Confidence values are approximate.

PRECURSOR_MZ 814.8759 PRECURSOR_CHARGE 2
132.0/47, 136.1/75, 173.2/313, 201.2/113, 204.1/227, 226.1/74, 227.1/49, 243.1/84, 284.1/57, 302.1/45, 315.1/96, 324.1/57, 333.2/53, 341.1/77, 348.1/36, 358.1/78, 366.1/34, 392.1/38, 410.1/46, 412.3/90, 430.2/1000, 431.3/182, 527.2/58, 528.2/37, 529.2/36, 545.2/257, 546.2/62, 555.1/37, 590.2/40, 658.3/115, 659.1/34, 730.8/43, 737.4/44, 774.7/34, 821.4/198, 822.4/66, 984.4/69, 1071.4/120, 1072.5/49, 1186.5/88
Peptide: SINQDSYYIDPEGK (prob. 99%)
Molecular formula: C71H105N17O27 | Mass error: +0.4 ppm | Bond coverage: 11 of 13 | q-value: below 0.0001 | Protein: Protein serine/threonine phosphatases (Tery_3297, Q10ZB9) | Residues: 16-29 | Species: Trichodesmium erythraeum | Order not fixed by the main ion series: S1-I2, G13-K14
Interpreted peaks: 136.1: imm. Y, 173.2: a2+, 201.2: b2+, 204.1: y2+, 315.1: b3+, 333.2: y3+, 412.3: y4-H2O+, 430.2: y4+, 431.3: y4+ M+1, 545.2: y5+, 546.2: y5+ M+1, 658.3: y6+, 659.1: y6+ M+1, 821.4: y7+, 822.4: y7+ M+1, 984.4: y8+, 1071.4: y9+, 1072.5: y9+ M+1, 1186.5: y10+

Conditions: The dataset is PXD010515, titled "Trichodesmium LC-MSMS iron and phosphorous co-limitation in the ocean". Taxonomy: Trichodesmium erythraeum IMS101. The sample: strain: IMS101. Cleavage enzyme: trypsin. Measured on Orbitrap Fusion. Fragments were measured at unit resolution, so match them within 0.5 m/z.